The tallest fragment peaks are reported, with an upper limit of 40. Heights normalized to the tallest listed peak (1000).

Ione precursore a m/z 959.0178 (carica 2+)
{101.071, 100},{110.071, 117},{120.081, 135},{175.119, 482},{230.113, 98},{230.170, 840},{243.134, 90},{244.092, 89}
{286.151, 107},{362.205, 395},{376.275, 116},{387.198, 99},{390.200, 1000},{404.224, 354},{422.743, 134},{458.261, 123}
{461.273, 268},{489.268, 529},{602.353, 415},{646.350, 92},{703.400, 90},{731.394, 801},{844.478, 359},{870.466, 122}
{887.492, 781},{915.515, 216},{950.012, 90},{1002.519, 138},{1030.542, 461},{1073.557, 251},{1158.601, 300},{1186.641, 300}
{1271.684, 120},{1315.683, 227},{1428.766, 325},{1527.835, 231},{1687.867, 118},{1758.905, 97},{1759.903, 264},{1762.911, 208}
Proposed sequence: (+229.16)-C(+57.02)VLELADQILETQR
Assignment confidence: firm, 99%
Could also be: nothing close
Modified residues: a TMT 6/10/11-plex tag on the N-terminus and carbamidomethylation on C1
Theoretical neutral mass: 1916.0240 Da
Error: -1.5 ppm
Share of listed intensity explained: 88%
Bonds covered: 11 of 13
Source protein: Intercellular adhesion molecule 1 (Icam1, P13597)
Protein positions: 292-305
Species: Mus musculus
Peaks accounted for: {"390.200": "b1+", "230.170": "cleaved tag", "731.394": "b4+", "887.492": "y7+", "489.268": "b2+", "175.119": "y1+", "1030.542": "b7+", "602.353": "b3+", "362.205": "a1+", "844.478": "b5+", "404.224": "y3+", "1428.766": "y12+", "1186.641": "y10+", "1158.601": "b8+", "461.273": "a2+", "1073.557": "y9+", "1527.835": "y13+", "1315.683": "y11+", "915.515": "b6+", "1002.519": "y8+", "870.466": "y7-NH3+", "1271.684": "b9+", "286.151": "y2-NH3+", "101.071": "imm Q", "387.198": "y3-NH3+", "230.113": "internal TQ", "646.350": "y5+", "950.012": "prec-H2O++", "703.400": "a4+", "243.134": "internal LE", "244.092": "internal DQ"}

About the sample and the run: The sample was sourced from Mus musculus. The sample: material: primary lung fibroblasts; tmt channels: control, hypoosmotic, hyperosmotic, low temperature, high temperature (duplicates) mixed in one run. Proteolytic enzyme: trypsin. Spectra were acquired by HCD fragmentation; the instrument was Q Exactive.